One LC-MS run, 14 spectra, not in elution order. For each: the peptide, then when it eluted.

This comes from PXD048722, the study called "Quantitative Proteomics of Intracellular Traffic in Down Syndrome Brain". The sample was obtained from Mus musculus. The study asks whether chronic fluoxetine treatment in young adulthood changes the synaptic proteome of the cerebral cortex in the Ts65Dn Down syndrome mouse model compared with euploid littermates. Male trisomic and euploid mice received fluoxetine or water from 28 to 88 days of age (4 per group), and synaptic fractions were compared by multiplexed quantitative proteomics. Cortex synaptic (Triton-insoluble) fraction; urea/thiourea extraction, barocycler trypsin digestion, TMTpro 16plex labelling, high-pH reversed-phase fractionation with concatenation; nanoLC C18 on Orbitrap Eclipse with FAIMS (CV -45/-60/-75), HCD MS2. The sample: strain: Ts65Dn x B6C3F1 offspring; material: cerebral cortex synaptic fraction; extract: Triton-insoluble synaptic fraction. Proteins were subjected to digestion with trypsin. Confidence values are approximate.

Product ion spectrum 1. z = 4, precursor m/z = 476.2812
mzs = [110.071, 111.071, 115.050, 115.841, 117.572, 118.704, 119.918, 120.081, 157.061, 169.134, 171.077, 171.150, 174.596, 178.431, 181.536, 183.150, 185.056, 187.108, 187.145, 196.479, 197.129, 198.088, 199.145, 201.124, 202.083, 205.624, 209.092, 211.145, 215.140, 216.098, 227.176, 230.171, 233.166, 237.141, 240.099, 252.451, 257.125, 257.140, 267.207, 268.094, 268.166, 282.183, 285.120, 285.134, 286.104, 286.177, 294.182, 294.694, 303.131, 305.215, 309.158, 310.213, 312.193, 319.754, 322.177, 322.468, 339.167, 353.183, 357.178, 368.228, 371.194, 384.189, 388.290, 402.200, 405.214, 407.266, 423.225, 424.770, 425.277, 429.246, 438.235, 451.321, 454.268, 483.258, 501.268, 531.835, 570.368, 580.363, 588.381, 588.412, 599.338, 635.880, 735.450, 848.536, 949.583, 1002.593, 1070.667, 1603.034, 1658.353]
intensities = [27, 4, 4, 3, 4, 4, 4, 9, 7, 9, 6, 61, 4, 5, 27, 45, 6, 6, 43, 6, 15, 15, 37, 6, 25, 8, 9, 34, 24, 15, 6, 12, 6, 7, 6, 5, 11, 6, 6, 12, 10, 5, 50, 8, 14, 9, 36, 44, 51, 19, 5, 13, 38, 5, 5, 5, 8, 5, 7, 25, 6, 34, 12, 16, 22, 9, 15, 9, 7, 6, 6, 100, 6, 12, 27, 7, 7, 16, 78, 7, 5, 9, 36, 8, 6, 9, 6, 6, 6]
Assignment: VVSNTIEPLTLFHK[+304.2071]
Reliability: 0.99
Alternative assignments: none
Ion assignments: 451.32 = y1; 588.38 = y2; 294.69 = y2++; 735.45 = y3; 368.23 = y3++; 848.54 = y4; 424.77 = y4++; 949.58 = y5; 531.84 = y6++; 580.36 = y7++; 199.15 = b2; 286.18 = b3; 501.27 = b5; 570.37 = y2-H2O; 635.88 = y8-H2O++; 268.17 = b3-H2O; 483.26 = b5-H2O; 171.15 = a2; 285.12 = internal-SNT-H2O; 294.18 = internal-PLT-H2O; 303.13 = internal-SNT; 312.19 = internal-PLT; 402.20 = internal-VSNT; 425.28 = internal-PLTL; 110.07 = Imm-H; 120.08 = Imm-F; 305.22 = cleaved tag
tR = 153.3 min

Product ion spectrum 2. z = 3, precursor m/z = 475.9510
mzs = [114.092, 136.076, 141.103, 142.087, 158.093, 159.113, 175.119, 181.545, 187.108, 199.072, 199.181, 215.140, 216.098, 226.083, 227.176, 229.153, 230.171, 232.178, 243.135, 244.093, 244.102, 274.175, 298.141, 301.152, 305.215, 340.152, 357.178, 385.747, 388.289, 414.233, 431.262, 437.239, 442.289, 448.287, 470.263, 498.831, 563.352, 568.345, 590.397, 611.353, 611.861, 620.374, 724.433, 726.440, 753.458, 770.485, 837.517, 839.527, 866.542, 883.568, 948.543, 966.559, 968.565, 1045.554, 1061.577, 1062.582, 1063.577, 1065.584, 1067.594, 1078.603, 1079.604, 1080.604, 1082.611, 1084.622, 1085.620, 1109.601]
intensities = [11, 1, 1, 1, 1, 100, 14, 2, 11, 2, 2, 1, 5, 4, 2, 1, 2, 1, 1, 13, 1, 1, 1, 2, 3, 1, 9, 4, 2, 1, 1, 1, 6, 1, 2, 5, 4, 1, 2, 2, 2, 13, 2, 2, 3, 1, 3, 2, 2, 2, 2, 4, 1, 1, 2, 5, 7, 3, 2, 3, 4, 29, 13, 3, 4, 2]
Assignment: SVNELIYK[+304.2071]R
Reliability: 0.99
Alternative assignments: none
Ion assignments: 175.12 = y1; 770.49 = y3; 385.75 = y3++; 883.57 = y4; 442.29 = y4++; 498.83 = y5++; 563.35 = y6++; 620.37 = y7++; 187.11 = b2; 301.15 = b3; 158.09 = y1-NH3; 590.40 = y2-NH3; 753.46 = y3-NH3; 866.54 = y4-NH3; 611.86 = y7-NH3++; 159.11 = a2; 199.18 = internal-LI-CO; 215.14 = internal-EL-CO; 216.10 = internal-NE-CO; 226.08 = internal-NE-H2O; 227.18 = internal-LI; 243.14 = internal-EL; 244.09 = internal-NE; 357.18 = internal-NEL; 470.26 = internal-NELI; 136.08 = Imm-Y; 305.22 = cleaved tag
tR = 77.8 min

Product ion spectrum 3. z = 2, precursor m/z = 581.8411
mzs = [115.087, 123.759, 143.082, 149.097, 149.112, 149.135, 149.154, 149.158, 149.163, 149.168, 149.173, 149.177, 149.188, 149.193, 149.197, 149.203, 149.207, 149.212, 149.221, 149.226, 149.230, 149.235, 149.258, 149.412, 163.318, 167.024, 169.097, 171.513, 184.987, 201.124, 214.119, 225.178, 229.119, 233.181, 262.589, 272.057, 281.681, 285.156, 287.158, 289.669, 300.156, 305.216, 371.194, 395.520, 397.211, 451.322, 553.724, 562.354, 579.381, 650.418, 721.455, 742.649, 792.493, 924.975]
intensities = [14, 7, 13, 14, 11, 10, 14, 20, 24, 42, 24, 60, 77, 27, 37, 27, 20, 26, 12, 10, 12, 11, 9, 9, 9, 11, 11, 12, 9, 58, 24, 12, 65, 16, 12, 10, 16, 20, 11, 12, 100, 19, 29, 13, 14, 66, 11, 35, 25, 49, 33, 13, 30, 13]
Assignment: DLAAAAAQK[+304.2071]
Reliability: 0.99
Alternative assignments: none
Ion assignments: 451.32 = y1; 579.38 = y2; 650.42 = y3; 721.46 = y4; 792.49 = y5; 229.12 = b2; 300.16 = b3; 371.19 = b4; 562.35 = y2-NH3; 201.12 = a2; 214.12 = internal-AAA; 285.16 = internal-AAAA; 305.22 = cleaved tag
tR = 61.7 min

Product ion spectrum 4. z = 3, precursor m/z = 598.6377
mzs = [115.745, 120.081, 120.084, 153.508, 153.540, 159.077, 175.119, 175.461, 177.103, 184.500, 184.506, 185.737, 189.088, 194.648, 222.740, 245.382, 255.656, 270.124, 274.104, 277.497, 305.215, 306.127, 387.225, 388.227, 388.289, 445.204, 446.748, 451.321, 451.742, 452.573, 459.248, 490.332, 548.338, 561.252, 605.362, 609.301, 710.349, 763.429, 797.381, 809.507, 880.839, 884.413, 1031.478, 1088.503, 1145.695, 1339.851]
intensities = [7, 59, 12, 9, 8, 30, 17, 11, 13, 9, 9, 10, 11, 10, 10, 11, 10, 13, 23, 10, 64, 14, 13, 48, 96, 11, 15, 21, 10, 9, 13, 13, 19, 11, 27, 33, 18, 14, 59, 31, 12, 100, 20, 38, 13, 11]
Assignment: TGDK[+304.2071]GFSSTFTGER
Reliability: 0.99
Alternative assignments: none
Ion assignments: 175.12 = y1; 609.30 = y5; 710.35 = y6; 797.38 = y7; 884.41 = y8; 1031.48 = y9; 1088.50 = y10; 159.08 = b2; 274.10 = b3; 763.43 = b5; 445.20 = y4-NH3; 446.75 = b6-H2O++; 189.09 = internal-ST; 490.33 = internal-K[+304.2071]G; 548.34 = internal-DK[+304.2071]; 605.36 = internal-GDK[+304.2071]; 120.08 = Imm-F; 305.22 = cleaved tag
tR = 72.3 min

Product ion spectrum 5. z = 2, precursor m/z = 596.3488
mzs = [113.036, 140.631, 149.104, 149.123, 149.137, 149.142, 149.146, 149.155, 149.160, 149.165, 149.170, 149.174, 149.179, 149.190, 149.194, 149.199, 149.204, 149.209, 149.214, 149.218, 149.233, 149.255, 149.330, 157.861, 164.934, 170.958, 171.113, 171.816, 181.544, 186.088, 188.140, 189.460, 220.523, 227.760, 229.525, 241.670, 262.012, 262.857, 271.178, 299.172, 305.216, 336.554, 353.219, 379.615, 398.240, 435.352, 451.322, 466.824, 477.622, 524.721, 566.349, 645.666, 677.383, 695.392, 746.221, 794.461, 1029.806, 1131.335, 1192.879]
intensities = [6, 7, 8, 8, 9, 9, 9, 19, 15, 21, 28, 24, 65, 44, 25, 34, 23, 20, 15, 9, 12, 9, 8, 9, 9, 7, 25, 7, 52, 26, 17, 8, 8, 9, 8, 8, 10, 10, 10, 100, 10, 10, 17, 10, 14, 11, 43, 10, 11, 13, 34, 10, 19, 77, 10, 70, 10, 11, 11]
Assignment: LGQVVEDK[+304.2071]
Reliability: 0.99
Alternative assignments: none
Ion assignments: 451.32 = y1; 566.35 = y2; 695.39 = y3; 794.46 = y4; 171.11 = b2; 299.17 = b3; 398.24 = b4; 677.38 = y3-H2O; 271.18 = a3; 305.22 = cleaved tag
tR = 56.4 min

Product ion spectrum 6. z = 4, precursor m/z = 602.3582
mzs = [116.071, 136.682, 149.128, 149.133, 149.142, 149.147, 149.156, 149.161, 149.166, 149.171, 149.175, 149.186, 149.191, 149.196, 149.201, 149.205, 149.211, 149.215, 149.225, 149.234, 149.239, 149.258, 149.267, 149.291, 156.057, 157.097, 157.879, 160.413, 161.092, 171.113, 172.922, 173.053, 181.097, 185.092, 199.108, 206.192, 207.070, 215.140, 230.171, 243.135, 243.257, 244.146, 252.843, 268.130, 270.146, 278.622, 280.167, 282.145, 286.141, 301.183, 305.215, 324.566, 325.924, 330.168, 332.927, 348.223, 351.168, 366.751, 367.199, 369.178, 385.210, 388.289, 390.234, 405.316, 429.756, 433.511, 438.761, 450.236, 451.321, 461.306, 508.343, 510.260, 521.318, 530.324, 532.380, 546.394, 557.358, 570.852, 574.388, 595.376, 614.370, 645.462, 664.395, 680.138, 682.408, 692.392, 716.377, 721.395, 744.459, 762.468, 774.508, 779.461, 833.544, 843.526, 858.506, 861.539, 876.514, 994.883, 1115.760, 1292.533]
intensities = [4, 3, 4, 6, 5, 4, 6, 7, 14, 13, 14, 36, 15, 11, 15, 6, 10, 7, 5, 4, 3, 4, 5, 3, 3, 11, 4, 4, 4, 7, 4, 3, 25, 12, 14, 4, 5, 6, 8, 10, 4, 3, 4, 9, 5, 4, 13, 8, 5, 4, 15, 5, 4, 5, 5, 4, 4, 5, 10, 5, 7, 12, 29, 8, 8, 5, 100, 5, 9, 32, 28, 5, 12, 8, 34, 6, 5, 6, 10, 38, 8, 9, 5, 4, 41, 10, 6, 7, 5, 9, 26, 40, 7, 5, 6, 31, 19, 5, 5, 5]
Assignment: VK[+304.2071]LESPTVSTLAPPSSGK[+304.2071]
Reliability: 0.99
Alternative assignments: none
Ion assignments: 451.32 = y1; 508.34 = y2; 595.38 = y3; 682.41 = y4; 779.46 = y5; 390.23 = y5++; 876.51 = y6; 438.76 = y6++; 532.38 = b2; 645.46 = b3; 774.51 = b4; 861.54 = b5; 530.32 = b7++; 664.40 = y4-H2O; 858.51 = y6-H2O; 429.76 = y6-H2O++; 843.53 = b5-H2O; 521.32 = b7-H2O++; 570.85 = b8-H2O++; 614.37 = b9-H2O++; 833.54 = a5; 157.10 = internal-SP-CO; 171.11 = internal-PT-CO; 181.10 = internal-PT-H2O; 185.09 = internal-SP; 199.11 = internal-PT; 215.14 = internal-TL; 243.14 = internal-LE; 268.13 = internal-SPT-H2O; 282.15 = internal-PPS; 286.14 = internal-SPT; 330.17 = internal-LES; 369.18 = internal-PPSS; 385.21 = internal-SPTV; 546.39 = internal-K[+304.2071]L; 762.47 = internal-K[+304.2071]LES; 305.22 = cleaved tag
tR = 113.5 min

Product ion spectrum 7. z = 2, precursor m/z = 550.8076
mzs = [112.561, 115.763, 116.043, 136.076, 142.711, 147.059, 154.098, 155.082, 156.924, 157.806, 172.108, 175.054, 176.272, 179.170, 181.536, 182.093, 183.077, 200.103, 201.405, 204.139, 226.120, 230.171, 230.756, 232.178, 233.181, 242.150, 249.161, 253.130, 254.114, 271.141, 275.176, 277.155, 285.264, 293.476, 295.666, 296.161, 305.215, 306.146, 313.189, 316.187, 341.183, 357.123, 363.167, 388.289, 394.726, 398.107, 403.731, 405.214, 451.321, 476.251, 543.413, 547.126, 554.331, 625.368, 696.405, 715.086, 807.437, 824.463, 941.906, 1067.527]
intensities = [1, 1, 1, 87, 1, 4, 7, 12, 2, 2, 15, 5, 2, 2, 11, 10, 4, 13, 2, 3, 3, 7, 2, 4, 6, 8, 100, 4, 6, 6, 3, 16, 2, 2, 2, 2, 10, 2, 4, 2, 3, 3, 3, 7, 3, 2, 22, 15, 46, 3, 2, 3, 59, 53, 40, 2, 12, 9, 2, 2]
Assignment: YIQAACK[+304.2071]
Reliability: 0.98
Alternative assignments: none
Ion assignments: 451.32 = y1; 554.33 = y2; 625.37 = y3; 696.41 = y4; 824.46 = y5; 277.16 = b2; 405.21 = b3; 476.25 = b4; 807.44 = y5-NH3; 249.16 = a2; 147.06 = internal-AC-CO; 172.11 = internal-QA-CO; 175.05 = internal-AC; 200.10 = internal-QA; 242.15 = internal-IQ; 271.14 = internal-QAA; 313.19 = internal-IQA; 136.08 = Imm-Y; 305.22 = cleaved tag
tR = 58.8 min

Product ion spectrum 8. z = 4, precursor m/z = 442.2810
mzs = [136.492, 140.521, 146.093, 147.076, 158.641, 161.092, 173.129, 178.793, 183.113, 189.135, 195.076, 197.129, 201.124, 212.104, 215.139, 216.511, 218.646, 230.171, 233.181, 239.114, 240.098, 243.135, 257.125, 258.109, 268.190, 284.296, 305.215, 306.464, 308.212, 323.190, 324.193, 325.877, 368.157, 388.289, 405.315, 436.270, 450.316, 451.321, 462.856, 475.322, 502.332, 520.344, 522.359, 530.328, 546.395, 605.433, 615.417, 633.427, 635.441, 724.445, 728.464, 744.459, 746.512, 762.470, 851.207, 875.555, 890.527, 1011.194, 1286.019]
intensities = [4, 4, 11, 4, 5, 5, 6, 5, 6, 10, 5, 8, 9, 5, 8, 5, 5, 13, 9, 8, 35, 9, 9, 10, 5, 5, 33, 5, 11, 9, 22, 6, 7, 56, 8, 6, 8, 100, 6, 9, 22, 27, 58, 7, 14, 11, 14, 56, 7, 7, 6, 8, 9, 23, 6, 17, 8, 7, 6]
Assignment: ISK[+304.2071]LEQQLAK[+304.2071]
Reliability: 0.99
Alternative assignments: none
Ion assignments: 451.32 = y1; 522.36 = y2; 635.44 = y3; 201.12 = b2; 633.43 = b3; 746.51 = b4; 875.56 = b5; 183.11 = b2-H2O; 615.42 = b3-H2O; 308.21 = b3-H2O++; 173.13 = a2; 605.43 = a3; 762.47 = internal-SK[+304.2071]LE; 305.22 = cleaved tag
tR = 89.5 min

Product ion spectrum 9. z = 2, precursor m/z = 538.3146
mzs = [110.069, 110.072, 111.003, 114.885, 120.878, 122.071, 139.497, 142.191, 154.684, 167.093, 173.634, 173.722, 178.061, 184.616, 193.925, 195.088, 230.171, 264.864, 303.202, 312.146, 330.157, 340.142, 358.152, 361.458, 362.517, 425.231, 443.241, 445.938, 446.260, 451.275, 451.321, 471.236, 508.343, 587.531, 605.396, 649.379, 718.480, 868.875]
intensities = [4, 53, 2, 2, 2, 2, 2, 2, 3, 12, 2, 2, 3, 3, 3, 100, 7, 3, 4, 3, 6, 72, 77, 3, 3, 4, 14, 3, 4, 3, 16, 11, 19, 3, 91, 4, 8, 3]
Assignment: HGYIPGK[+304.2071]
Reliability: 0.98
Alternative assignments: none
Ion assignments: 451.32 = y1; 508.34 = y2; 605.40 = y3; 718.48 = y4; 195.09 = b2; 358.15 = b3; 471.24 = b4; 340.14 = b3-H2O; 167.09 = a2; 330.16 = a3; 443.24 = a4; 110.07 = Imm-H
tR = 53.1 min

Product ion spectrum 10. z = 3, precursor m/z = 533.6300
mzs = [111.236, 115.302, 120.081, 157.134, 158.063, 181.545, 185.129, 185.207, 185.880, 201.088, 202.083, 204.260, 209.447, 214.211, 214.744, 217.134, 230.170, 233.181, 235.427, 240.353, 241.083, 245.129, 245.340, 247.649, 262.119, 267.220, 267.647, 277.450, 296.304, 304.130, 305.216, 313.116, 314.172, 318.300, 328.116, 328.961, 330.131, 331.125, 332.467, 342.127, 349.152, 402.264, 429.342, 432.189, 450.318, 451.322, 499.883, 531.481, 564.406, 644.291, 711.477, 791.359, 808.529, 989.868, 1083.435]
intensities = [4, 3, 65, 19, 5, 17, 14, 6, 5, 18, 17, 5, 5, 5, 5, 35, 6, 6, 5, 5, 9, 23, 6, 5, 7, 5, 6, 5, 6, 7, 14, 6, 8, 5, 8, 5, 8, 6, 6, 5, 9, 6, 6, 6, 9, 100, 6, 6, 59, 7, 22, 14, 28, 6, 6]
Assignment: IAEESNFPFIK[+304.2071]
Reliability: 0.99
Alternative assignments: none
Ion assignments: 451.32 = y1; 564.41 = y2; 711.48 = y3; 808.53 = y4; 185.13 = b2; 314.17 = b3; 644.29 = b6; 791.36 = b7; 157.13 = a2; 201.09 = internal-AE; 202.08 = internal-SN; 217.13 = internal-FP-CO; 245.13 = internal-FP; 262.12 = internal-NF; 313.12 = internal-ESN-H2O; 330.13 = internal-AEE; 331.13 = internal-ESN; 349.15 = internal-SNF; 120.08 = Imm-F; 305.22 = cleaved tag
tR = 150.0 min

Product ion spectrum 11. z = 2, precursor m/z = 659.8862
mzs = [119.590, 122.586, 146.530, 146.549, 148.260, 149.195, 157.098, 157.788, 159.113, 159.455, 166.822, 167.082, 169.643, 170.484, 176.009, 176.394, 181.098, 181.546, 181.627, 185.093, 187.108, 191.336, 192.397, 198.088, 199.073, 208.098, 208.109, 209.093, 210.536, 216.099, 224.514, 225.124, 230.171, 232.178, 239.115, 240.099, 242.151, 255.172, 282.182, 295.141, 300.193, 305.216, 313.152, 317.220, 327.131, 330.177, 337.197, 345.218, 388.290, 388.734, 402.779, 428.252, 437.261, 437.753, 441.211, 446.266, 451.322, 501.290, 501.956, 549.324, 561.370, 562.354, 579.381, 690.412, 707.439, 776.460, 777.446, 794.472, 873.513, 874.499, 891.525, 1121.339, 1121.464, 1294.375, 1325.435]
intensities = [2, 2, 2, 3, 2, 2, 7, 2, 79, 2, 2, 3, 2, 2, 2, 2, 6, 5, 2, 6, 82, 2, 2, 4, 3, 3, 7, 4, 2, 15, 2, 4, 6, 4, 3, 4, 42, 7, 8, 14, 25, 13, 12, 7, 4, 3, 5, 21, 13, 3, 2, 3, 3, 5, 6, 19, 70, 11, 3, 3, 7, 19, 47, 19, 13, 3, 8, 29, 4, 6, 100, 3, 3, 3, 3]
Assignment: SVLQPSQQK[+304.2071]
Reliability: 0.99
Alternative assignments: none
Ion assignments: 451.32 = y1; 579.38 = y2; 707.44 = y3; 794.47 = y4; 891.53 = y5; 446.27 = y5++; 187.11 = b2; 300.19 = b3; 428.25 = b4; 561.37 = y2-H2O; 562.35 = y2-NH3; 690.41 = y3-NH3; 776.46 = y4-H2O; 777.45 = y4-NH3; 388.73 = y4-H2O++; 873.51 = y5-H2O; 874.50 = y5-NH3; 437.26 = y5-H2O++; 437.75 = y5-NH3++; 501.29 = y6-H2O++; 282.18 = b3-H2O; 159.11 = a2; 157.10 = internal-PS-CO; 167.08 = internal-PS-H2O; 185.09 = internal-PS; 198.09 = internal-SQ-H2O; 216.10 = internal-SQ; 242.15 = internal-LQ; 295.14 = internal-QPS-H2O; 313.15 = internal-QPS; 441.21 = internal-QPSQ; 305.22 = cleaved tag
tR = 48.4 min

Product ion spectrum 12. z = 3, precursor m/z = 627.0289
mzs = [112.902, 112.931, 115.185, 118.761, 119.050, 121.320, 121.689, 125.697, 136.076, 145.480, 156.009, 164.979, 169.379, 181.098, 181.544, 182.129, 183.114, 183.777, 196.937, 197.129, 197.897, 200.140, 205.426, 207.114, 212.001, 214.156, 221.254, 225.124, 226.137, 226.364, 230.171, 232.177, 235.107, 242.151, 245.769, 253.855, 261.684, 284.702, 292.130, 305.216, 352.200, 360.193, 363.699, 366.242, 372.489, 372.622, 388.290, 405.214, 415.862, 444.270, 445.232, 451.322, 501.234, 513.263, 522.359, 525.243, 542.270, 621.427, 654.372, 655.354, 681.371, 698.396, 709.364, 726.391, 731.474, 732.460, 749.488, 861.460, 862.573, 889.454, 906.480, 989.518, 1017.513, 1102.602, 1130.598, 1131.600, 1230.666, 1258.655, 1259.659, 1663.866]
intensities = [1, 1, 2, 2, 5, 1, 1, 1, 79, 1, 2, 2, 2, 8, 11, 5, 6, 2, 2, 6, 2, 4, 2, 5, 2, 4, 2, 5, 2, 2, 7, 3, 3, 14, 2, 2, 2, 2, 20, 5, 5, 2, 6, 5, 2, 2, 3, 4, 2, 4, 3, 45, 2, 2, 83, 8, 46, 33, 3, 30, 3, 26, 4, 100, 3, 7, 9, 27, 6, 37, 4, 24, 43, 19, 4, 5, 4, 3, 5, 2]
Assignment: RAQADLAYQLQVAK[+304.2071]
Reliability: 0.99
Alternative assignments: none
Ion assignments: 451.32 = y1; 522.36 = y2; 261.68 = y2++; 621.43 = y3; 749.49 = y4; 862.57 = y5; 542.27 = b5; 655.35 = b6; 726.39 = b7; 363.70 = b7++; 889.45 = b8; 445.23 = b8++; 1017.51 = b9; 1130.60 = b10; 1258.66 = b11; 731.47 = y4-H2O; 732.46 = y4-NH3; 525.24 = b5-NH3; 709.36 = b7-NH3; 698.40 = a7; 861.46 = a8; 989.52 = a9; 1102.60 = a10; 1230.67 = a11; 207.11 = internal-AY-CO; 214.16 = internal-QL-CO; 235.11 = internal-AY; 242.15 = internal-QL; 292.13 = internal-YQ; 405.21 = internal-YQL; 136.08 = Imm-Y; 305.22 = cleaved tag; 1131.60 = b10 isotope
tR = 102.0 min

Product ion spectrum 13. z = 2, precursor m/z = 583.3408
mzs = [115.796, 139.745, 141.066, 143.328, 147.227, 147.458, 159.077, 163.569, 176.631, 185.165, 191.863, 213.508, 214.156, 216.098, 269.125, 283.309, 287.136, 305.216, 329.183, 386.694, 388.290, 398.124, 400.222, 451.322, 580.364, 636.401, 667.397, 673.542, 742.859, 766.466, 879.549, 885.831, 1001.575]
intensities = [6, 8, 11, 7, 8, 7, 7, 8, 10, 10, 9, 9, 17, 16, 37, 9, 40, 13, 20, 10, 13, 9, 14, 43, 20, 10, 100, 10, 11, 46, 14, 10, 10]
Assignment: ASQLVSEK[+304.2071]
Reliability: 0.99
Alternative assignments: none
Ion assignments: 451.32 = y1; 580.36 = y2; 667.40 = y3; 766.47 = y4; 879.55 = y5; 159.08 = b2; 287.14 = b3; 400.22 = b4; 141.07 = b2-H2O; 269.13 = b3-H2O; 216.10 = internal-SQ; 329.18 = internal-SQL; 305.22 = cleaved tag
tR = 45.8 min

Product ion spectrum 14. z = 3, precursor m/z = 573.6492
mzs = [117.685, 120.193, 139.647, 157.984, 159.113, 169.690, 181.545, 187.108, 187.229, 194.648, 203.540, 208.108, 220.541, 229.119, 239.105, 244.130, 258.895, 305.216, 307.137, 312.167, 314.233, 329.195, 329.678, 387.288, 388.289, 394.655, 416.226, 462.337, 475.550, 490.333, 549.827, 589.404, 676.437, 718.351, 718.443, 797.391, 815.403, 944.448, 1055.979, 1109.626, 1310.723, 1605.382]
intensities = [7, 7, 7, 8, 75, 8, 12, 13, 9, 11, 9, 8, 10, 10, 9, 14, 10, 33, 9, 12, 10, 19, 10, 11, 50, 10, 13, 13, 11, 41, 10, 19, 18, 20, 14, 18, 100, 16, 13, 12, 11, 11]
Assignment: SVGK[+304.2071]VEPSSQSPGR
Reliability: 0.99
Alternative assignments: none
Ion assignments: 329.20 = y3; 416.23 = y4; 718.35 = y7; 815.40 = y8; 944.45 = y9; 187.11 = b2; 244.13 = b3; 676.44 = b4; 312.17 = y3-NH3; 797.39 = y8-H2O; 159.11 = a2; 229.12 = internal-VE; 462.34 = internal-GK[+304.2071]-CO; 490.33 = internal-GK[+304.2071]; 589.40 = internal-VGK[+304.2071]; 718.44 = internal-GK[+304.2071]VE; 305.22 = cleaved tag
tR = 29.8 min